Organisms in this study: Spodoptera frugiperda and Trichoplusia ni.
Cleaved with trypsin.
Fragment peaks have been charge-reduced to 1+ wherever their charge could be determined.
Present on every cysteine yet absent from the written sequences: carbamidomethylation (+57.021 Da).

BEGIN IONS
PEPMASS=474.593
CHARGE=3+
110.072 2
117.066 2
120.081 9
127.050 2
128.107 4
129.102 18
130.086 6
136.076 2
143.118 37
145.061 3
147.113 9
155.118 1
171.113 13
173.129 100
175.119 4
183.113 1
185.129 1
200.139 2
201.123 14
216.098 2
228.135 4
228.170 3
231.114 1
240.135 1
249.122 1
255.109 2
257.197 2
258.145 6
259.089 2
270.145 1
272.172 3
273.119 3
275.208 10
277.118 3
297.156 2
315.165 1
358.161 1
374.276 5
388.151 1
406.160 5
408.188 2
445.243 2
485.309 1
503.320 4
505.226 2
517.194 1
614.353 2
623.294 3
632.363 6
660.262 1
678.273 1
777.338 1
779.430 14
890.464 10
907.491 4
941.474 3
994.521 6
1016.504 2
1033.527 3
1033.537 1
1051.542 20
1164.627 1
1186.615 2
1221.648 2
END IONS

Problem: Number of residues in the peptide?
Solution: 13 amino acid residues.

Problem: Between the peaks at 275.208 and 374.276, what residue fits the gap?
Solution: The interval measures 99.068 and matches valine (V), residue mass 99.068.

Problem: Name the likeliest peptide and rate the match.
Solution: SLGLGSQFEEVKK (high)

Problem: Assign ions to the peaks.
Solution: int GS-CO = 117.066 | Imm-F = 120.081 | int GS-H2O = 127.050 | y1-H2O = 129.102 | y1-NH3 = 130.086 | int LG-CO = 143.118 | int GS = 145.061 | y1 = 147.113 | int LG = 171.113 | a2 = 173.129 | b2-H2O = 183.113 | b2 = 201.123 | int SQ = 216.098 | int GLG = 228.135 | int VK = 228.170 | b3-H2O = 240.135 | int FE-CO = 249.122 | int GSQ-H2O = 255.109 | y2-H2O = 257.197 | b3 = 258.145 | int GSQ = 273.119 | y2 = 275.208 | int FE = 277.118 | int GLGS = 315.165 | int EEV = 358.161 | y3 = 374.276 | int FEE-H2O = 388.151 | int FEE = 406.160 | y7-H2O^2 = 445.243 | y4-H2O = 485.309 | y4 = 503.320 | int FEEV = 505.226 | y5-H2O = 614.353 | y5 = 632.363 | y6 = 779.430 | y7-NH3 = 890.464 | y7 = 907.491 | y8 = 994.521 | y9-H2O = 1033.527 | y9 = 1051.542 | y10 = 1164.627 | y11 = 1221.648

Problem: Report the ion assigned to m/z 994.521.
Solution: Ion: y8. m/z: 994.521. Corresponds to the last 8 residues (SQFEEVKK), charge 1+.

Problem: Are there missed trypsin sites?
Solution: 1, after K12.